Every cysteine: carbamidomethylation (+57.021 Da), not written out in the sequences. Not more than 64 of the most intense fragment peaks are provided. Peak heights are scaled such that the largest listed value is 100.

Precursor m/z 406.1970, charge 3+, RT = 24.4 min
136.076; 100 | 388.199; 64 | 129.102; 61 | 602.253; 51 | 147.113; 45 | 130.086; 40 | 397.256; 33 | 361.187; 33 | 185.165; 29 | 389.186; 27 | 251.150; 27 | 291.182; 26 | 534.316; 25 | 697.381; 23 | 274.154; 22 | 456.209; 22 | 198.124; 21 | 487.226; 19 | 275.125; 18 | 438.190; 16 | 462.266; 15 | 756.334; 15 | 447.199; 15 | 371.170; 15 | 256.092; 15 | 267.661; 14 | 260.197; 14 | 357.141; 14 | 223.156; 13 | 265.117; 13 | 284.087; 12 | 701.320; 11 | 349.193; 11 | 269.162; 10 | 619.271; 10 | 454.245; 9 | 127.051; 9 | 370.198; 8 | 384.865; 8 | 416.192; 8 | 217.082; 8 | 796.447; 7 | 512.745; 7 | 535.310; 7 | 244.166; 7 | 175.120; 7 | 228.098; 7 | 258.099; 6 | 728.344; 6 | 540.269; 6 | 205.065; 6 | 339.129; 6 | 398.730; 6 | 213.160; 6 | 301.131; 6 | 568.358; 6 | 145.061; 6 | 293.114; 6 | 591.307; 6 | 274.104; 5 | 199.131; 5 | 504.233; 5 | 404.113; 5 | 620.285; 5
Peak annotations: y1 147.11, y2 260.20, y3 397.26, y3(2+) 199.13, y4 534.32, y4(2+) 267.66, y5 697.38, y5(2+) 349.19, y6 796.45, y6(2+) 398.73, b2 205.07, y1-H2O 129.10, y1-NH3 130.09, y7-H2O(2+) 454.25, b3-CH4SO 228.10, b4-CH4SO 357.14, b5-CH4SO 456.21, b6-CH4SO 619.27, b7-CH4SO 756.33, parent-CH4SO(3+) 384.87, internal-GSE-H2O 256.09, internal-GSE 274.10, internal-YHH 438.19, imm Y 136.08
Hits: {"M[+15.9949]GSEVYHHLK": "very strong"}
Elemental formula: C53H81N15O16S | Calculated monoisotopic mass: 1215.5706 Da | Precursor mass error: -1.2 ppm | Matched intensity: 47% | Cleavages seen: 7 of 9 | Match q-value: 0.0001 | Precursor neutral mass: 1215.569 Da

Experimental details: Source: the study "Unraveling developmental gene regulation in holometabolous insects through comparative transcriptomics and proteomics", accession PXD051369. In terms of species, the sample is from Bombyx mori. Recorded for this sample: material: whole animal; time: egg, freshly laid (white); stage: egg. The peptides come from proteins digested with trypsin. The instrument in this experiment was Orbitrap Exploris 480; ions were fragmented by HCD.